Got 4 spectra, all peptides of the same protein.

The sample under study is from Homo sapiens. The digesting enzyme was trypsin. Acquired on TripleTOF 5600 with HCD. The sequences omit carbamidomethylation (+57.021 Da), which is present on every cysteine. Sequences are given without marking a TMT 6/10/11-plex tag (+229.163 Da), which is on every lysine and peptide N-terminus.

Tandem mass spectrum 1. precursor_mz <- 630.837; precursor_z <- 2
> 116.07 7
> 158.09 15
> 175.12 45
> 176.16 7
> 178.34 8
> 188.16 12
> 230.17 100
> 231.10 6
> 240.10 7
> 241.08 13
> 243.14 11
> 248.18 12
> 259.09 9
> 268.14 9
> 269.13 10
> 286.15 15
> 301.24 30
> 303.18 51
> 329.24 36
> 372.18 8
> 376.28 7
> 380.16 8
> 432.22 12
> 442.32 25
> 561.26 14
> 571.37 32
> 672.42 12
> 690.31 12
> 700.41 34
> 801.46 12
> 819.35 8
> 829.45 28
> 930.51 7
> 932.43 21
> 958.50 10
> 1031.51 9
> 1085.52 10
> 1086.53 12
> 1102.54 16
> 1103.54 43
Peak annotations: y1 +R (175.12) | y2 +Q (303.18) | y3 +E (432.22) | y4 +E (561.26) | y5 +E (690.31) | y6 +E (819.35) | y7 +L (932.43) | b1 +V (329.24) | b2 +L (442.32) | b3 +E (571.37) | b4 +E (700.41) | b5 +E (829.45) | b6 +E (958.50) | y1-NH3 (158.09) | y2-NH3 (286.15) | a1 (301.24) | a4 (672.42) | a5 (801.46) | int EE-CO (231.10) | int EE-H2O (241.08) | int LE (243.14) | int EE (259.09) | int LEE (372.18) | tag ion (230.17)
Putative peptide: VLEEEEQR [very strong]

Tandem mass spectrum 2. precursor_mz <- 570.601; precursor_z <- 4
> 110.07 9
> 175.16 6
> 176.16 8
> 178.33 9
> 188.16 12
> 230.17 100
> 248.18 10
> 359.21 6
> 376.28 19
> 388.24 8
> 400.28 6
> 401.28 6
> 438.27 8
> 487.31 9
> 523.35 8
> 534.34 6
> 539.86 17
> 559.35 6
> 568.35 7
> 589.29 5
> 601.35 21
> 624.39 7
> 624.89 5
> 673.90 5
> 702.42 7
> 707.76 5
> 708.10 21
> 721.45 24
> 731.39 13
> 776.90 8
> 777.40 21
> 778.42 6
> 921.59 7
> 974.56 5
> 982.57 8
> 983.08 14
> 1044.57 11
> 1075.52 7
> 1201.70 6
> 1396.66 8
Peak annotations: y1 +K (376.28) | y2 +F (523.35) | y3 +T (624.39) | y4 +P (721.45) | y5++ +K (539.86) | b1 +E (359.21) | b6 (1201.70) | b6++ (601.35) | tag ion (230.17)
Putative peptide: EKLQEDKPTFK [very strong]

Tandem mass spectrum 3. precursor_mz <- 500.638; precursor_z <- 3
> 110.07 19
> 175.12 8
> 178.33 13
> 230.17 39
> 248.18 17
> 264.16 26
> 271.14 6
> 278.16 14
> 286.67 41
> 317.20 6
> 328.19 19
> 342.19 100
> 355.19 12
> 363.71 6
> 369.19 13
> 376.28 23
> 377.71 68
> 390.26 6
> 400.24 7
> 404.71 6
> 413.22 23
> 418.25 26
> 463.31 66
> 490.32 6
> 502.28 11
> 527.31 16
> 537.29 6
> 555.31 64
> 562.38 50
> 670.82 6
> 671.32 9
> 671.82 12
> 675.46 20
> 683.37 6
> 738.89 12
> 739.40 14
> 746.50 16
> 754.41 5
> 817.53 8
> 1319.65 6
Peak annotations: y1 +K (376.28) | y2 +S (463.31) | y3 +V (562.38) | y4 +I (675.46) | y5 +A (746.50) | y6 +A (817.53) | b1 +S (317.20) | b2 +T (418.25) | b3 +H (555.31) | b3++ (278.16) | b4 +Q (683.37) | b4++ (342.19) | b5 +A (754.41) | b5++ (377.71) | b6++ +A (413.22) | b2-H2O (400.24) | b3-H2O (537.29) | b5-NH3++ (369.19) | b6-NH3++ (404.71) | a2 (390.26) | a3 (527.31) | int QAA (271.14) | imm. H (110.07) | tag ion (230.17)
Putative peptide: STHQAAIVSK [very strong]

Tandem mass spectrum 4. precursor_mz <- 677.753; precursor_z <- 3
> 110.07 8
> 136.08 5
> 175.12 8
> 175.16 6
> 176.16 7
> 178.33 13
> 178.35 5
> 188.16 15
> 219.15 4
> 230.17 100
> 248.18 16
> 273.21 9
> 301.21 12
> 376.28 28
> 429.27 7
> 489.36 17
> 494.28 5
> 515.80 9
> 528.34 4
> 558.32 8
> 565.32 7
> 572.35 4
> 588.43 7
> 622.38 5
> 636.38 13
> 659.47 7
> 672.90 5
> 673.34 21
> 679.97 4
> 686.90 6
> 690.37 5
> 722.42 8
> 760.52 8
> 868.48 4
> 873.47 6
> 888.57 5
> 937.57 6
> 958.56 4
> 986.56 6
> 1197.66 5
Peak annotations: y1 +K (376.28) | y2 +L (489.36) | y3 +V (588.43) | y4 +A (659.47) | y5 +T (760.52) | y6 +Q (888.57) | y8++ +KL (679.97) | b1 +A (301.21) | b2 +Q (429.27) | b4 +ED (673.34) | b5++ +K (515.80) | b6++ +L (572.35) | b7++ +Q (636.38) | b8++ +T (686.90) | b9++ +A (722.42) | a1 (273.21) | tag ion (230.17)
Putative peptide: AQEDKLQTAVLK [very strong]

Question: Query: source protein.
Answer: Caldesmon (CALD1, Q05682).

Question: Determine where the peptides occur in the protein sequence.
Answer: AQEDKLQTAVLK (423-434), EKLQEDKPTFK (449-459), VLEEEEQR (578-585), STHQAAIVSK (665-674).

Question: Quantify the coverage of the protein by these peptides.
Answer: Covered residues: 41/793 (5%).